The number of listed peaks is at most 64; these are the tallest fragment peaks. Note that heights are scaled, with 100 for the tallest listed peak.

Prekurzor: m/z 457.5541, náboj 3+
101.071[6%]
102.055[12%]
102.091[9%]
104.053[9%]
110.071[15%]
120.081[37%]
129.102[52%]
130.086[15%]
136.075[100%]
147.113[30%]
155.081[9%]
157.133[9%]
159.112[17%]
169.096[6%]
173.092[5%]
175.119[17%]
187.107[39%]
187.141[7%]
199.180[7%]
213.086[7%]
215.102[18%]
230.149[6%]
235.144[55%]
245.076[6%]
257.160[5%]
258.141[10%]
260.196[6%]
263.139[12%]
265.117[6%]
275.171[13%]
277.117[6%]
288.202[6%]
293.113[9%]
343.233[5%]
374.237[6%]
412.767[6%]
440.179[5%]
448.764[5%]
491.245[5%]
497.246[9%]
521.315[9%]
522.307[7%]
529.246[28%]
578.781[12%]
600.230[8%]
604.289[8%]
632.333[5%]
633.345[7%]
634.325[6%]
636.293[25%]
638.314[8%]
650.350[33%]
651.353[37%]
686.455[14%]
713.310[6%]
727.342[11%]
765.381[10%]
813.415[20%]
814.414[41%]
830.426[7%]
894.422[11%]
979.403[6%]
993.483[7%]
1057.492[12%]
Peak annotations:
- Imm-E, 102.055
- Imm-M, 104.053
- y1-H2O, 129.102
- y1-NH3, 130.086
- Imm-Y, 136.075
- y1, 147.113
- a2, 187.107
- b2, 215.102
- y2, 260.196
- y3-CH4SO, 343.233
- y8-CH4SO²⁺, 497.246
- y8²⁺, 529.246
- y9²⁺, 578.781
- y10²⁺, 636.293
- y5, 650.350
- y6, 765.381
- y7-CH4SO, 830.426
- y7, 894.422
- y8-CH4SO, 993.483
- y8, 1057.492
Proposed peptides:
* VDVYEDKDM(ox)LK (confidence 99%)
Modifications: oxidation on M9
Explained intensity: 47%
Bond coverage: 8 of 10
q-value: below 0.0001
Protein match: Trigger factor (tig, A0A414ZV32)
Species: Bacteroides intestinalis
Measured neutral mass: 1369.640 Da
Order not fixed by the main ion series: K7-M9

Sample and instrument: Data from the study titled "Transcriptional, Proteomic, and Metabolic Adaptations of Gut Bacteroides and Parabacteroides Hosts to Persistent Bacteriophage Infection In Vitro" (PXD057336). The sample was digested using trypsin. MS/MS on Orbitrap Exploris 480, fragmentation by HCD.